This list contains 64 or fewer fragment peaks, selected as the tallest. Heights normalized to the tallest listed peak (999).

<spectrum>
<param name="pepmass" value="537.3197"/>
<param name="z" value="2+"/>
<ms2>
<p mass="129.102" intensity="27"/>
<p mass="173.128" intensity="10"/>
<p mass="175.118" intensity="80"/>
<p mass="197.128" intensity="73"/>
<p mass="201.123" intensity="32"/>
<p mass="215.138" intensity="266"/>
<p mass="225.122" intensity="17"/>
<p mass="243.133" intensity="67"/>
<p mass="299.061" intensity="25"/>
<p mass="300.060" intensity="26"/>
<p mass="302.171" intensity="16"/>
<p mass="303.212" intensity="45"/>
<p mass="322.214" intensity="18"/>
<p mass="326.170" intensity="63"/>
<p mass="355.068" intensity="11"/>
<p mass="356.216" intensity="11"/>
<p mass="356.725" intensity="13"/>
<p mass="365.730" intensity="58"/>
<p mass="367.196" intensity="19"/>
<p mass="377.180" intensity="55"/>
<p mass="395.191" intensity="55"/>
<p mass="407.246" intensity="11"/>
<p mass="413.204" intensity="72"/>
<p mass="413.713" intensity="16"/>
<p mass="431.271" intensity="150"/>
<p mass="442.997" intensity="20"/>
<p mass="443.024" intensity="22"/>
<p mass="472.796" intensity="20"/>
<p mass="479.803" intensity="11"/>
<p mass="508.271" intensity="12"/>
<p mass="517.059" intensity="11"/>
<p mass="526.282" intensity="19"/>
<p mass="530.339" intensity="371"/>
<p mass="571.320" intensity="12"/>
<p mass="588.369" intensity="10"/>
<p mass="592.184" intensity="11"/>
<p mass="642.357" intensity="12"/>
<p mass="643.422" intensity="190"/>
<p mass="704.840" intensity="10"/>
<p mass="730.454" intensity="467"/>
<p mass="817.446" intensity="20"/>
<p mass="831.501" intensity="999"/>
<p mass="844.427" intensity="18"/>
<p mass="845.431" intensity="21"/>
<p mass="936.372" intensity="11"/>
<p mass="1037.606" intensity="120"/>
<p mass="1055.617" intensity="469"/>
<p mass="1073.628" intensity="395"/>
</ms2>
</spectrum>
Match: ELTSLVQKR, 0.99
Modifications: none; Elemental formula: C46H84N14O15; Precursor mass error: +0.7 ppm; Bond coverage: 8 of 8; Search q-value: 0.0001; Measured neutral mass: 1072.625 Da; Residues the ladder does not order: none
Matched peaks: 175.118 y1 +R | 303.212 y2 +K | 431.271 y3 +Q | 530.339 y4 +V | 643.422 y5 +L | 322.214 y5++ | 730.454 y6 +S | 365.730 y6++ | 831.501 y7 +T | 472.796 y8++ +L | 243.133 b2 +EL | 356.725 y6-H2O++ | 407.246 y7-H2O++ | 225.122 b2-H2O | 326.170 b3-H2O | 413.204 b4-H2O | 526.282 b5-H2O | 215.138 a2 | 1073.628 parent | 173.128 int. SL-CO | 201.123 int. SL | 302.171 int. LTS

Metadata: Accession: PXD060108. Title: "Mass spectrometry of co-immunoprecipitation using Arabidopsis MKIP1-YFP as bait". Taxon: Arabidopsis thaliana. Sample conditions: strain: Col-0; extract: anti-YFP co-immunoprecipitate. Protease used: trypsin. The instrument in this experiment was Q Exactive. Note that fragments of known charge are reported as if singly charged.